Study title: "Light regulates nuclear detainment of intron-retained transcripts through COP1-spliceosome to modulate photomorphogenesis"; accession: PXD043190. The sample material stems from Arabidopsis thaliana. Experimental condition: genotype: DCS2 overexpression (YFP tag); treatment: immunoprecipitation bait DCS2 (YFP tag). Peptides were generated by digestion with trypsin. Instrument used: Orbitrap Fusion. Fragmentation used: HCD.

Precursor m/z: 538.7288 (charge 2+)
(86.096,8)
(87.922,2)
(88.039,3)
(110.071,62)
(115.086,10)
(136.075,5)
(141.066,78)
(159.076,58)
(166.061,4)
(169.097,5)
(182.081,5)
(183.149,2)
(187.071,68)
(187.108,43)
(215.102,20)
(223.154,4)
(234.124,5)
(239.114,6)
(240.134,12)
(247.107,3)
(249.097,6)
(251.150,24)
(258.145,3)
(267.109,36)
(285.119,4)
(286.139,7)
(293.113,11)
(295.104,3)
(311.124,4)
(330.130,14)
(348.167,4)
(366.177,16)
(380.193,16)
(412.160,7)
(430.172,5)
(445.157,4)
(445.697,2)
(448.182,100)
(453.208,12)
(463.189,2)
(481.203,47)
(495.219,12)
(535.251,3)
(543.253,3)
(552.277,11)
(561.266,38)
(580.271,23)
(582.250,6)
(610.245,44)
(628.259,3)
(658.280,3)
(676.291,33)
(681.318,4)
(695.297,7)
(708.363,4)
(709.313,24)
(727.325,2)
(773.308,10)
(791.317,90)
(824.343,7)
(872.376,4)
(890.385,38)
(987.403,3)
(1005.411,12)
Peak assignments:
* 182.081 = y1
* 311.124 = y2
* 448.182 = y3
* 561.266 = y4
* 676.291 = y5
* 791.317 = y6
* 890.385 = y7
* 445.697 = y7++
* 1005.411 = y8
* 187.071 = b2
* 286.139 = b3
* 293.113 = y2-H2O
* 430.172 = y3-H2O
* 543.253 = y4-H2O
* 658.280 = y5-H2O
* 773.308 = y6-H2O
* 872.376 = y7-H2O
* 987.403 = y8-H2O
* 159.076 = a2
* 258.145 = a3
* 187.108 = int DV-CO
* 215.102 = int DV
* 223.154 = int IH-CO
* 239.114 = int HE-CO
* 249.097 = int HE-H2O
* 251.150 = int IH
* 267.109 = int HE
* 330.130 = int DVD
* 366.177 = int DIH
* 380.193 = int IHE
* 445.157 = int DVDD
* 481.203 = int DDIH
* 495.219 = int DIHE
* 86.096 = imm(L/I)
* 88.039 = imm(D)
* 110.071 = imm(H)
* 136.075 = imm(Y)
Best candidate: ADVDDIHEY
Probability correct: 0.99
Also possible: nothing close
Chemical formula: C46H65N11O19; Calculated monoisotopic mass: 1075.4458 Da; Mass error: -2.6 ppm; Matched intensity: 74%; Bond coverage: 8 of 8; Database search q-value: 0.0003; Neutral mass: 1075.443 Da; Specificity: one end was not made by the enzyme; Stretches of unproven order: none